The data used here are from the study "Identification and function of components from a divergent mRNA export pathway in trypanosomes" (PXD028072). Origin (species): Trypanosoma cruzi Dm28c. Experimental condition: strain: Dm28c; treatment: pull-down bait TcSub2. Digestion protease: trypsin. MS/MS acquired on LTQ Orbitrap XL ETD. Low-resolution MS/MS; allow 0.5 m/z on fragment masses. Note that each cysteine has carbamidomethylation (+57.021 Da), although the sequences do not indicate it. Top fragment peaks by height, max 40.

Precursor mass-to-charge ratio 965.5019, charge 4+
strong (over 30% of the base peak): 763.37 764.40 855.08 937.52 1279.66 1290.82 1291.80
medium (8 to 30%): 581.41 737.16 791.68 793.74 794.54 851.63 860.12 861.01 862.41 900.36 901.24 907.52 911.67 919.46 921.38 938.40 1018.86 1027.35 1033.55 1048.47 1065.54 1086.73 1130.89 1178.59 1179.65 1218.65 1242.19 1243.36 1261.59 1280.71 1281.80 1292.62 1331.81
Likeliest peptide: LTPSAPEQIQITPPITPSPCVVLQLDNSVPEGMTTK [very likely]
Mods: only the fixed ones | Formula: C169H280N42O56S2 | Theoretical neutral mass: 3857.9795 Da | Precursor error: -0.3 ppm | Intensity explained: 50% | Backbone bonds with an ion: 7 of 35 | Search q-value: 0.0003 | Precursor neutral mass: 3857.978 Da
Explained peaks:
y7	763.37
y7 13C	764.40
y8	862.41
b9-H2O	919.46
b9	937.52
b9 13C	938.40
b10	1065.54
y20++	1086.73
b11 or y11	1178.59
y23++	1242.19
b12-H2O	1261.59
b12	1279.66
b12 13C	1280.71
y24++	1290.82